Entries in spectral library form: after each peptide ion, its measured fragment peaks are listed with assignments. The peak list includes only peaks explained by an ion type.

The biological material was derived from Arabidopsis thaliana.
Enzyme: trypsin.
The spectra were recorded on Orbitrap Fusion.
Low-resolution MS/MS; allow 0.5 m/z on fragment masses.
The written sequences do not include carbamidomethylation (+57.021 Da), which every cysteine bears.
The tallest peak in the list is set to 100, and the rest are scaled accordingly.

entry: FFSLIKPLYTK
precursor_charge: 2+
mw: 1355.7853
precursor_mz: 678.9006
mz: [129.21, 136.13, 147.09, 248.11, 267.09, 295.09, 364.25, 382.22, 411.26, 467.21, 477.32, 531.91, 603.39, 605.54, 608.46, 621.36, 622.34, 749.52, 750.51, 816.60, 862.60, 863.61, 975.72, 1062.71, 1063.62]
I: [49, 34, 23, 26, 83, 52, 31, 23, 17, 13, 14, 30, 18, 15, 13, 100, 20, 62, 11, 11, 56, 24, 16, 82, 46]
assignment: ["y1-H2O", "immonium Y", "y1", "y2", "a2", "b2", "b3-H2O", "b3", "y3", "a4", "b4-H2O", "y9(2+)", "y5-H2O", "y10(2+)", "b5", "y5", "y5 13C", "y6", "y6 13C", "b7-NH3", "y7", "y7 13C", "y8", "y9", "y9 13C"]
Match confidence: 99%